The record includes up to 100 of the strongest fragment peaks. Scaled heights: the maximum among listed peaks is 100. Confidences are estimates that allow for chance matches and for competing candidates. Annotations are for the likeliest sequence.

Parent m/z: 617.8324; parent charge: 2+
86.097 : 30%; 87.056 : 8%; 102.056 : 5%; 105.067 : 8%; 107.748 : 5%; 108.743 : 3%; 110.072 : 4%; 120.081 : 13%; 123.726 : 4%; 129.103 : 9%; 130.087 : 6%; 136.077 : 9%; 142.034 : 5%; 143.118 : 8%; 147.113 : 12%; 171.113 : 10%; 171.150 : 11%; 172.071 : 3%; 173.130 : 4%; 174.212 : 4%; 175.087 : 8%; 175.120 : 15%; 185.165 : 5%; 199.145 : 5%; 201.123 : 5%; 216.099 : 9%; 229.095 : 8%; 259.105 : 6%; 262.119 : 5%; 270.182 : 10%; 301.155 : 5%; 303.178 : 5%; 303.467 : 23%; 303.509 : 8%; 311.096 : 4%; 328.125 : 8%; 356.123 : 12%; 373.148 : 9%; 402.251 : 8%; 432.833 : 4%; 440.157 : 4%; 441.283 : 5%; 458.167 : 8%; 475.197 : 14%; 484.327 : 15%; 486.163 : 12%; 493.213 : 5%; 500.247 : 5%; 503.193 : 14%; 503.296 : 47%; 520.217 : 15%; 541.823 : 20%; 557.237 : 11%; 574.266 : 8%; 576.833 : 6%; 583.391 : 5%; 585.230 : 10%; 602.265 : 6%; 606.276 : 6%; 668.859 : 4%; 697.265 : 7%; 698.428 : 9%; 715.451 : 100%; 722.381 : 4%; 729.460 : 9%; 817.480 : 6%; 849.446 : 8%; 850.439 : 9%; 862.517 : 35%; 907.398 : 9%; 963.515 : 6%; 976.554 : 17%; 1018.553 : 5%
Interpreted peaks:
mz,ion
175.120,y1 +R
303.178,y2 +Q
402.251,y3 +V
503.296,y4 +T
715.451,y6 +VI
862.517,y7 +F
976.554,y8 +N
259.105,b3 +SGN
373.148,b4 +N
520.217,b5 +F
698.428,y6-NH3
356.123,b4-NH3
503.193,b5-NH3
602.265,b6-NH3
172.071,internal GN
173.130,internal TV-CO
201.123,internal TV
229.095,internal NN
262.119,internal NF
86.097,imm L/I
87.056,imm N
120.081,imm F
Proposed sequence: SGNNFVITVQR (99%)
Chemical formula: C53H87N17O17
Calculated monoisotopic mass: 1233.6466 Da
Mass error: +3.0 ppm
Matched intensity: 49%
Source protein: PDZ and LIM domain protein Zasp (Zasp52, A1ZA47)
Location: 78-88
Precursor neutral mass: 1233.650 Da
Order not shown by the fragments: S1-N3, V6-I7

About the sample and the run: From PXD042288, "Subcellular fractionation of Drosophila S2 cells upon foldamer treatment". Biological source: Drosophila melanogaster. The sample: material: cultured cells; medium: Schneider's Drosophila medium; time: 48 h. Cleaved with trypsin. Setup: Q Exactive HF, HCD.